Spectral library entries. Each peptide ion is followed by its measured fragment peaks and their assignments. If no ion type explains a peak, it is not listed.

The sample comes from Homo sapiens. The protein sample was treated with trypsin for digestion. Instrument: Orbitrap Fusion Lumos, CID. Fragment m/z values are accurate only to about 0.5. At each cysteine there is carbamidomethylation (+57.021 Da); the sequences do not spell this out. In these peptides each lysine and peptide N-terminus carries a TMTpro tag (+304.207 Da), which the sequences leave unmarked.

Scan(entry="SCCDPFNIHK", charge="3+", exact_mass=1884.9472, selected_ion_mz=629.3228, ms2=[(451.38, 13, "y1"), (452.37, 2, "y1 M+1"), (530.62, 100, "y6(2+)"), (588.42, 22, "y2"), (589.49, 3, "y2 M+1"), (623.71, 25, "prec-H2O(3+)"), (701.35, 3, "y3"), (718.60, 9, "b9(2+)"), (827.34, 48, "b4"), (828.38, 24, "b4 M+1")])
Certainty: 0.99

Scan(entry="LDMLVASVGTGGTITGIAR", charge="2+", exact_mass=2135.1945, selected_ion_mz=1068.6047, ms2=[(418.30, 23, "b1"), (533.40, 56, "b2"), (664.36, 40, "b3"), (777.34, 76, "b4"), (788.39, 13, "y8"), (845.46, 27, "y9"), (876.54, 88, "b5"), (946.42, 13, "y10"), (947.61, 60, "b6"), (1003.52, 87, "y11"), (1004.59, 12, "y11 M+1"), (1016.62, 20, "b7-H2O"), (1034.66, 32, "b7"), (1059.67, 47, "prec-H2O(2+)"), (1102.69, 33, "y12"), (1115.73, 76, "b8-H2O"), (1189.60, 42, "y13"), (1260.67, 100, "y14"), (1261.82, 34, "y14 M+1"), (1359.69, 47, "y15"), (1472.85, 31, "y16"), (1603.83, 56, "y17"), (1604.78, 29, "y17 M+1"), (1718.92, 26, "y18")])
Certainty: 0.99